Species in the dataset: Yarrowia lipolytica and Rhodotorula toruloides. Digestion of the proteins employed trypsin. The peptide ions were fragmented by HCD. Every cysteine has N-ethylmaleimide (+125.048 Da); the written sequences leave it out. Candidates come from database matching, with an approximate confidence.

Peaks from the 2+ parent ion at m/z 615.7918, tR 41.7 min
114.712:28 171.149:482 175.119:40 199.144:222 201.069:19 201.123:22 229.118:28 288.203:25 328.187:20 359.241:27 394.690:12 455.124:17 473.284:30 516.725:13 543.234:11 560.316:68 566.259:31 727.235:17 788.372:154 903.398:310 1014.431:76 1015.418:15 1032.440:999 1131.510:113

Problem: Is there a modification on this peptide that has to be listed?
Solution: No, there is none to report.

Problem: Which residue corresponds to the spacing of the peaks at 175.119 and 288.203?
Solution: gap=113.084; residue=leucine or isoleucine (L/I); residue mass=113.084

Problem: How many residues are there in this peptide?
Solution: It contains 10 residues.

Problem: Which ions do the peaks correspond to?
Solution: 171.149 a2+, 175.119 y1+, 199.144 b2+, 201.123 VE-CO internal, 229.118 VE internal, 288.203 y2+, 328.187 b3+, 359.241 y3+, 394.690 y6++, 473.284 y4+, 516.725 y8++, 560.316 y5+, 566.259 y9++, 788.372 y6+, 903.398 y7+, 1014.431 y8-H2O+, 1015.418 y8-NH3+, 1032.440 y8+, 1131.510 y9+

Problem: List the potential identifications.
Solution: VVEDCSNALR
Certainty: 99%
Runners-up: none close

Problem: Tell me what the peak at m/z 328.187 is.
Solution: Assignment for m/z 328.187: b3+, i.e. the first 3 residues (VVE), charge 1+.

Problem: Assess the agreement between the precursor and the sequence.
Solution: Theoretical m/z = 615.7928, thus error = -1.6 ppm.